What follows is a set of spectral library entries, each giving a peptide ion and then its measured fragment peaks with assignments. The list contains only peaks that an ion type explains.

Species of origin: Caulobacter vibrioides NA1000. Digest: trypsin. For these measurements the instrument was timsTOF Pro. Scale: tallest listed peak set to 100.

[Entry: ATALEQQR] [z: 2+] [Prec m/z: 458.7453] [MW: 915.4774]
| m/z | int | Annotation |
| --- | --- | --- |
| 226.117 | 16 | b3-H2O |
| 286.152 | 9 | y2-NH3 |
| 337.184 | 8 | y5++ |
| 371.194 | 5 | int LEQ |
| 372.706 | 5 | y6++ |
| 431.233 | 49 | y3 |
| 486.253 | 5 | b5 |
| 542.273 | 13 | y4-H2O |
| 543.252 | 9 | y4-NH3 |
| 560.277 | 100 | y4 |
| 655.359 | 4 | y5-H2O |
| 656.330 | 8 | y5-NH3 |
| 673.358 | 82 | y5 |
| 726.383 | 6 | y6-H2O |
| 727.369 | 5 | y6-NH3 |
| 744.397 | 80 | y6 |
END
Reliability: 0.99

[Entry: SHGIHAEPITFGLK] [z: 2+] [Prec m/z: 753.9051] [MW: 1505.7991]
| m/z | int | Annotation |
| --- | --- | --- |
| 225.097 | 2 | b2 |
| 282.118 | 4 | b3 |
| 308.173 | 1 | int HGI |
| 317.217 | 1 | y3 |
| 367.207 | 4 | a4 |
| 395.203 | 4 | b4 |
| 464.290 | 2 | y4 |
| 532.259 | 4 | b5 |
| 556.809 | 2 | y10++ |
| 565.335 | 3 | y5 |
| 603.294 | 3 | b6 |
| 732.346 | 3 | b7 |
| 745.398 | 1 | precursor-NH3++ |
| 775.476 | 4 | y7 |
| 904.523 | 2 | y8 |
| 942.481 | 2 | b9 |
| 975.542 | 8 | y9 |
| 1043.532 | 3 | b10 |
| 1112.615 | 5 | y10 |
| 1282.706 | 11 | y12 |
| 1506.805 | 100 | precursor |
END
Reliability: 0.99

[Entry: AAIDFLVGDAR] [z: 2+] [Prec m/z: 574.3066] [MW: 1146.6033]
| m/z | int | Annotation |
| --- | --- | --- |
| 246.155 | 13 | y2 |
| 371.188 | 12 | b4 |
| 418.208 | 41 | y4 |
| 517.269 | 100 | y5 |
| 630.355 | 89 | y6 |
| 712.396 | 11 | b7-H2O |
| 777.422 | 64 | y7 |
| 892.452 | 81 | y8 |
| 988.509 | 61 | y9-NH3 |
| 1005.542 | 27 | y9 |
END
Reliability: 0.99